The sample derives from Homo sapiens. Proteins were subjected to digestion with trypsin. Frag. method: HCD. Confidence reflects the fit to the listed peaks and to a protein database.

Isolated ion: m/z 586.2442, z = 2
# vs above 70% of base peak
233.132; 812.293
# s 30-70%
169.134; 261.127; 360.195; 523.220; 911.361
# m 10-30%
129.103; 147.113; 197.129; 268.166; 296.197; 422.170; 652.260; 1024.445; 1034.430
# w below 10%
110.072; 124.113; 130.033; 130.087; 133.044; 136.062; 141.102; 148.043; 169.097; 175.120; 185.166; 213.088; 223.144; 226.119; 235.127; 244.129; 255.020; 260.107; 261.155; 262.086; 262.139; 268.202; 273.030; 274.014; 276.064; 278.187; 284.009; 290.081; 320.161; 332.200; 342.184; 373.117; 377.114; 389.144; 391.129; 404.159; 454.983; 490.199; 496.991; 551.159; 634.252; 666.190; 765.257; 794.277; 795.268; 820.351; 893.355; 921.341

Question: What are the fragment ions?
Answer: 129.103 [y1-H2O]; 130.087 [y1-NH3]; 133.044 [immonium C(cam)]; 147.113 [y1]; 197.129 [b2-CH4SO]; 233.132 [a2]; 244.129 [y2-H2O]; 260.107 [internal VC[Carbamidomethyl]]; 261.127 [b2]; 262.086 [internal TC[Carbamidomethyl]]; 262.139 [y2]; 276.064 [internal C[Carbamidomethyl]D]; 290.081 [internal C[Carbamidomethyl]E]; 296.197 [b3-CH4SO]; 332.200 [a3]; 342.184 [b3-H2O]; 360.195 [b3]; 373.117 [internal C[Carbamidomethyl]ET-H2O]; 377.114 [internal TC[Carbamidomethyl]D]; 391.129 [internal C[Carbamidomethyl]ET]; 404.159 [y3-H2O]; 422.170 [y3]; 490.199 [internal VC[Carbamidomethyl]ET]; 523.220 [y4]; 551.159 [internal C[Carbamidomethyl]ETC[Carbamidomethyl]]; 634.252 [y5-H2O]; 652.260 [y5]; 794.277 [y6-H2O]; 795.268 [y6-NH3]; 812.293 [y6]; 893.355 [y7-H2O]; 911.361 [y7]; 1024.445 [y8]

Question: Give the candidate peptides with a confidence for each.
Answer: M[Oxidation]LVC[Carbamidomethyl]ETC[Carbamidomethyl]DK
P(correct): 0.99
Next best: nothing close

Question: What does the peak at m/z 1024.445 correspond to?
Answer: The ion y8 gives the peak at m/z 1024.445; it corresponds to the last 8 residues (LVCETCDK), charge 1+.